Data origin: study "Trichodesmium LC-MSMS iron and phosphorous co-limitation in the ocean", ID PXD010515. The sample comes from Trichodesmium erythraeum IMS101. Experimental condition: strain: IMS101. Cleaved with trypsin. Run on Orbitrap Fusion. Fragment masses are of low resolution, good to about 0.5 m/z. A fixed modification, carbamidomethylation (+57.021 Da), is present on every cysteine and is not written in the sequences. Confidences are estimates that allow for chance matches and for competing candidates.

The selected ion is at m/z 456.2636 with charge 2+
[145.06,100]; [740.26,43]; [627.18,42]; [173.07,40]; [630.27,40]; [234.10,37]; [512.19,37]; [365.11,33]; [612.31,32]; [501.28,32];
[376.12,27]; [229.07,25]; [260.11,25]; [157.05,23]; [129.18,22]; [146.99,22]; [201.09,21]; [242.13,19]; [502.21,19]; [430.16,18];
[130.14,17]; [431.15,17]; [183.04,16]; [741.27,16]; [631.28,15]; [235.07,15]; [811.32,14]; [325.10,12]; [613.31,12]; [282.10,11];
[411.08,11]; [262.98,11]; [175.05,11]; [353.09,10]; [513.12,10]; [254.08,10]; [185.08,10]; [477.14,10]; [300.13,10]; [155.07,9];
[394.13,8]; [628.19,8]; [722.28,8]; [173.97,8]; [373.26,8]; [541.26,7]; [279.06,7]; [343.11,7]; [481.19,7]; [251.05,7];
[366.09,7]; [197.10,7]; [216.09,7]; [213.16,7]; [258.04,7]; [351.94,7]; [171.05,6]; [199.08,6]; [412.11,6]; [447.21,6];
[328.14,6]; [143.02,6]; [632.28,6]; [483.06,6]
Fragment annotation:
y1 146.99
y2 260.11
y3 373.26
y4 430.16
y5 501.28
y5^2 251.05
y6 630.27
y7^2 365.11
b2 183.04
b3 282.10
b4 411.08
y2-H2O 242.13
b4-NH3 394.13
a2 155.07
a3 254.08
parent-H2O^2 447.21
y6+i 631.28
Candidates:
1. [-17.0265]-QAVEAGLLK (prob. 99%)
Mods: cyclisation to pyroglutamate on the N-terminus
Calculated monoisotopic mass: 910.5124 Da
Mass error: +0.3 ppm
Matched intensity: 27%
Cleavages seen: 7 of 8
Source protein: glutamate synthase (ferredoxin) (Tery_0466, Q119A1)
Taxon: Trichodesmium erythraeum
Observed mass: 910.513 Da
Order not fixed by the main ion series: Q1-A2